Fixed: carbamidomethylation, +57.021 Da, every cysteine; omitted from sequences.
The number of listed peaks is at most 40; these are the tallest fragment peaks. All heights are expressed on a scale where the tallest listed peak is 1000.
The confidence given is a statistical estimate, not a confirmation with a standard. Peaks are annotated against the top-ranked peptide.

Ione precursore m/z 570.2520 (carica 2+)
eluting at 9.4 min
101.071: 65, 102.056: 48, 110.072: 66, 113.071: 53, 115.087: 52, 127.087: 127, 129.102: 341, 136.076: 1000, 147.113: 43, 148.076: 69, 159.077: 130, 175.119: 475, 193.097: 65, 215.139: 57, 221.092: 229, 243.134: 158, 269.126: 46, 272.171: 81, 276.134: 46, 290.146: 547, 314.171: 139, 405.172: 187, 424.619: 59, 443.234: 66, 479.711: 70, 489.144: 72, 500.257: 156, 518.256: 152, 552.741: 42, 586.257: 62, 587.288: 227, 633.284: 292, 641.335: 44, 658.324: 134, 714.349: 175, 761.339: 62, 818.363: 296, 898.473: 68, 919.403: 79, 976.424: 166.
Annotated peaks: imm Q (101.071), imm Y (136.076), internal GT (159.077), y1 (175.119), a2 (193.097), b2 (221.092), y2 (290.146), y3 (405.172), y9-H2O++ (479.711), y4 (518.256), y5 (633.284), y6 (761.339), y7 (818.363), y8 (919.403), y9 (976.424)
What it could be:
  YGTGQDIDDR: 99%
Calculated mass: 1138.4891 Da
Matched intensity: 61%
Cleavages seen: 9 of 9
From protein: Unconventional myosin-VI (MYO6, Q9UM54)
Organism: Homo sapiens

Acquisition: The sample material stems from Homo sapiens. Sample details: run type: fraction series; material: post-mortem brain tissue; clinical group: dementia; fraction: ERLIC fraction 15. Fragment ions were generated by HCD.